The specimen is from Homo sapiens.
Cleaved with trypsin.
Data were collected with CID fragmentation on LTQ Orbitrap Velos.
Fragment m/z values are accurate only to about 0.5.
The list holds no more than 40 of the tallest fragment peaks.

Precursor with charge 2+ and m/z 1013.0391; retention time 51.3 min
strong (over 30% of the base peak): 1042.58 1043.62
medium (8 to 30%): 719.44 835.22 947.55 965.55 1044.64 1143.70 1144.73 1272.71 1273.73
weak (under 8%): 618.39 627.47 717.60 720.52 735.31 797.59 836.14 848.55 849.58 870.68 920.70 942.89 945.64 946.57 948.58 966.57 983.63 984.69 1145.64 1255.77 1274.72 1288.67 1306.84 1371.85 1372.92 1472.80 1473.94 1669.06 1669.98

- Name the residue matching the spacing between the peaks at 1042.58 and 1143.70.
  The gap amounts to 101.12; the matching residue is threonine (T) at residue mass 101.05.

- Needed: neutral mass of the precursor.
  Neutral mass: 2024.064 Da; formula: (m/z − 1.00728) × 2.

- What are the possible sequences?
  VSVAPVTVETPPEPGATAFR
Confidence in the match: confident, 99%
Lower-ranked matches: none

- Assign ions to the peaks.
  719.44 (y7); 848.55 (y8); 945.64 (y9); 1042.58 (y10); 1143.70 (y11); 1272.71 (y12); 1371.85 (y13); 1472.80 (y14); 1669.06 (y16); 835.22 (y16^2+); 870.68 (y17^2+); 983.63 (b10); 1306.84 (b13); 1255.77 (y12-NH3); 965.55 (b10-H2O); 720.52 (y7 iso1); 946.57 (y9 iso1); 966.57 (b10-H2O iso1); 1043.62 (y10 iso1); 1144.73 (y11 iso1); 1273.73 (y12 iso1); 1372.92 (y13 iso1); 1473.94 (y14 iso1); 1669.98 (y16 iso1)

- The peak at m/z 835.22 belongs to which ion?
  The identity of the m/z 835.22 peak is y16^2+: the last 16 residues (PVTVETPPEPGATAFR), charge 2+.

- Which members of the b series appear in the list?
  b10 and b13.